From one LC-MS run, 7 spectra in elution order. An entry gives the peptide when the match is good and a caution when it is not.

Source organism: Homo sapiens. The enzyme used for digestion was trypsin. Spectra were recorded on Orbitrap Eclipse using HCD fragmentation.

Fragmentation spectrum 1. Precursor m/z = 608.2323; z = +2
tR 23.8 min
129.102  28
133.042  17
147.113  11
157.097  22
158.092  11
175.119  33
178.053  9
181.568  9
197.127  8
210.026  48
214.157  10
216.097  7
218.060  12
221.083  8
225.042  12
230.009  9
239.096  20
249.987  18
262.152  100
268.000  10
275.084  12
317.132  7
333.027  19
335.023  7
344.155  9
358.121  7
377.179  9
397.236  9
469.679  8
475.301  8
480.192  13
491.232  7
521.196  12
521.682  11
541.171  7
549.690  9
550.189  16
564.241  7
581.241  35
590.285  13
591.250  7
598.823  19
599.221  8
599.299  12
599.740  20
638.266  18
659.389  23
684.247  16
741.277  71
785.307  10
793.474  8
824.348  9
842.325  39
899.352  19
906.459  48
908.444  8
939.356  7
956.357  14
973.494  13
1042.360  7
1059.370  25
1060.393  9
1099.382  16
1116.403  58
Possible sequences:
1. VC[Carbamidomethyl]C[Carbamidomethyl]PC[Carbamidomethyl]C[Carbamidomethyl]FGR 0.45
2. another sequence or form 0.55
Annotated peaks: 175.119 = y1, 956.357 = y7, 1116.403 = y8, 158.092 = y1-NH3, 550.189 = y8-NH3++, 599.221 = precursor-H2O++, 133.042 = imm C(cam)

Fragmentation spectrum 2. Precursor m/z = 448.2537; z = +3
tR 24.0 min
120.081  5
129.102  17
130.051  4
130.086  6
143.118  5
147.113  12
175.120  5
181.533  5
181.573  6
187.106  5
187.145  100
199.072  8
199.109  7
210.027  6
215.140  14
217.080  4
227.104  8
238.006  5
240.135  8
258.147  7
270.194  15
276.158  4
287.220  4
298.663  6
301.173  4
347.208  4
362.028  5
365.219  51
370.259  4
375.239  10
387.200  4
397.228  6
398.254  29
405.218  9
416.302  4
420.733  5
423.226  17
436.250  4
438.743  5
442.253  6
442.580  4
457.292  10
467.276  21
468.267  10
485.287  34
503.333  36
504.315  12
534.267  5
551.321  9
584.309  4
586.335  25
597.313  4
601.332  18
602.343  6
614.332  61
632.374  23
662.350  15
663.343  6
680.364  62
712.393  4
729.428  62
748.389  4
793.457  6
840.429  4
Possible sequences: no reliable match

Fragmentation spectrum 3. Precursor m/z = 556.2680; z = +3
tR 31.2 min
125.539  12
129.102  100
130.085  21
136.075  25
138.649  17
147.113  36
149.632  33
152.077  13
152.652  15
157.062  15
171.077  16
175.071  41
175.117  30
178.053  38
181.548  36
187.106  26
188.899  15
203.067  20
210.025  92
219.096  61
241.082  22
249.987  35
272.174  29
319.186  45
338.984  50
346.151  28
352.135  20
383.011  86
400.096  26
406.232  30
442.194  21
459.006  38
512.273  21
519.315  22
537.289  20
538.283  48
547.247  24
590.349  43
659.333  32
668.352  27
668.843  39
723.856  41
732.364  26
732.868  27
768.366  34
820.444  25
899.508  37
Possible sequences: no confident match

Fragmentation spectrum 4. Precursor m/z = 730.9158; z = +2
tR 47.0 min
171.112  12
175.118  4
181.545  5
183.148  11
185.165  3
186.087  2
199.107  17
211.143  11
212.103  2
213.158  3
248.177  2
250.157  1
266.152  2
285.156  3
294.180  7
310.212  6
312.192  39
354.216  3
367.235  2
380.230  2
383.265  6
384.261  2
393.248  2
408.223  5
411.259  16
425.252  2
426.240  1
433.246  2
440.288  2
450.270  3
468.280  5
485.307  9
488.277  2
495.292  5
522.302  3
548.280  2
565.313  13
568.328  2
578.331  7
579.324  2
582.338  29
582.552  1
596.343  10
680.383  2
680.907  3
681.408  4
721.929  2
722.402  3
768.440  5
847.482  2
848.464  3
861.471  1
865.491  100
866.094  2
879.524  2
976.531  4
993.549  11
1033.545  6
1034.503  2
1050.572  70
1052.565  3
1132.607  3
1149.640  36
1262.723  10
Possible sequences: unknown

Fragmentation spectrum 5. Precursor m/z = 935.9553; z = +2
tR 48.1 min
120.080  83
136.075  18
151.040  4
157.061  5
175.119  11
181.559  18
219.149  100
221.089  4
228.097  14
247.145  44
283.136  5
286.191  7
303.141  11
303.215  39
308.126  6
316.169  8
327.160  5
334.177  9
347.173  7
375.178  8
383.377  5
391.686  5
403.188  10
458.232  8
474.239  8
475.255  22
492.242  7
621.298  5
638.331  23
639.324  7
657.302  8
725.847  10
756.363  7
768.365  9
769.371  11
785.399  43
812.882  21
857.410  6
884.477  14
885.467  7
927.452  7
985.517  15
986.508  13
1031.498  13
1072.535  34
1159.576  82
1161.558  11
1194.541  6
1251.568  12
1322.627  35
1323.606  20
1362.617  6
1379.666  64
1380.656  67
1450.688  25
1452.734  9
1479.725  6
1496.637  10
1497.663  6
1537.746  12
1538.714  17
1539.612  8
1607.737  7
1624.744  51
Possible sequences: none found

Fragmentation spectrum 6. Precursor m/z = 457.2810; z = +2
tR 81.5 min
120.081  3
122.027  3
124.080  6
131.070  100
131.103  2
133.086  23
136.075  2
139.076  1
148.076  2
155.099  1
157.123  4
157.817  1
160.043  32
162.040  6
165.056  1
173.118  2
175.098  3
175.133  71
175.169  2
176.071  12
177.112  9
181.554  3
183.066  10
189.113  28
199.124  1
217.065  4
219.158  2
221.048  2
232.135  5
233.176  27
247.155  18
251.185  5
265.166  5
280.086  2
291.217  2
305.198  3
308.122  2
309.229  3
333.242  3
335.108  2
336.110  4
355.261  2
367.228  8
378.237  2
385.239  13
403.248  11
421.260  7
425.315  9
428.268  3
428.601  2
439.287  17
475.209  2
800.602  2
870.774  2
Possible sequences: unassigned

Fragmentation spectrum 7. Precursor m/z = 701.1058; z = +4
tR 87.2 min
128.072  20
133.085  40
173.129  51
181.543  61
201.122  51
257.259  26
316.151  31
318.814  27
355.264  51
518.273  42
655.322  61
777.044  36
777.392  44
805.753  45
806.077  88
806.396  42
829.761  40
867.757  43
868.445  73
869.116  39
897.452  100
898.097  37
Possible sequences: unidentified